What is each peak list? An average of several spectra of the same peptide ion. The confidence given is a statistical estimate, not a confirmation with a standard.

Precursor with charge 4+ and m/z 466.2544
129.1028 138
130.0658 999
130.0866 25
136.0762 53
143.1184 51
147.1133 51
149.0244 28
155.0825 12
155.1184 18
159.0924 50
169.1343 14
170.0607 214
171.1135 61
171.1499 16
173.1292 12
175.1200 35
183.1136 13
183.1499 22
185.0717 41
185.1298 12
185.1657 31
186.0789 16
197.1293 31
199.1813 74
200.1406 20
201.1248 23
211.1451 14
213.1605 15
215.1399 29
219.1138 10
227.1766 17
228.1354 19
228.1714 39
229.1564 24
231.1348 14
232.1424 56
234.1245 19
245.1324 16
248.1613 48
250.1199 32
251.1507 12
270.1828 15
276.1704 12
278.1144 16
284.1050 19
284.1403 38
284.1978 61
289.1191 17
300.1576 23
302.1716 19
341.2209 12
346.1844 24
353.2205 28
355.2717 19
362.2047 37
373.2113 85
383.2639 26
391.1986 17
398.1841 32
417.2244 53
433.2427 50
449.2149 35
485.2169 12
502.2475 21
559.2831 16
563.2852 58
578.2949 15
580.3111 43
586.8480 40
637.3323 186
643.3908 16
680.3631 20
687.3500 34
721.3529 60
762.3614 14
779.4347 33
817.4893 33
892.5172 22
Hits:
1. LGIVKPWNSTWFANTK (0.99)
Molecular formula: C89H132N22O22 | Calculated mass: 1860.9887 Da | Cleavages seen: 8 of 15 | Protein: Small ribosomal subunit protein uS3 (rpsC, P0A7V3) | Protein positions: 12-27 | Protein's organism: Escherichia coli | Order not fixed by the main ion series: L1-G2, K5-W11
Identified fragments:
* 129.1028 = y1-H2O
* 130.0866 = y1-NH3
* 143.1184 = a2
* 147.1133 = y1
* 159.0924 = immonium W
* 171.1135 = b2
* 231.1348 = y2-NH3
* 248.1613 = y2
* 284.1978 = b3
* 355.2717 = a4
* 362.2047 = y3
* 383.2639 = b4
* 433.2427 = y4
* 563.2852 = y5-NH3
* 580.3111 = y5

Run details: The sample under study is from Escherichia coli. Fragmentation by HCD.